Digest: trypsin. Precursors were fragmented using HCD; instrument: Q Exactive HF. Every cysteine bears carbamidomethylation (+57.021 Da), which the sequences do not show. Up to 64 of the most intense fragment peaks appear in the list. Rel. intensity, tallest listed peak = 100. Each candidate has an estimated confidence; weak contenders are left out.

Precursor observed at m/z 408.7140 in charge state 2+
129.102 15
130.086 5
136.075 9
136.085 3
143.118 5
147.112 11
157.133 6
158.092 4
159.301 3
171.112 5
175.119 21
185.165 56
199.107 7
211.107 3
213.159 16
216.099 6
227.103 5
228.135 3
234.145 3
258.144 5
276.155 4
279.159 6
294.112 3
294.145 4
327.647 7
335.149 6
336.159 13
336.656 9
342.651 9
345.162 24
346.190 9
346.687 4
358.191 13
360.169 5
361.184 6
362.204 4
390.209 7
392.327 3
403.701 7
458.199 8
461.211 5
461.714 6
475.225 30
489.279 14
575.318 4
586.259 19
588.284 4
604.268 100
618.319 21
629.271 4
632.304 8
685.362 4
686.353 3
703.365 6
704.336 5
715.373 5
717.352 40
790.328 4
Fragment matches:
m/z 604.268: y5
m/z 185.165: a2
m/z 717.352: y6
m/z 475.225: y4
m/z 175.119: y1
m/z 586.259: y5-H2O
m/z 213.159: b2
m/z 458.199: y4-NH3
m/z 361.184: y3
m/z 158.092: y1-NH3
Top candidate: VLENGER [98%]
Modified residues: none; Formula: C33H57N11O13; Calculated monoisotopic mass: 815.4137 Da; Precursor mass error: -0.3 ppm; Explained intensity: 48%; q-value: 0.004; Stretches of unproven order: G5-E6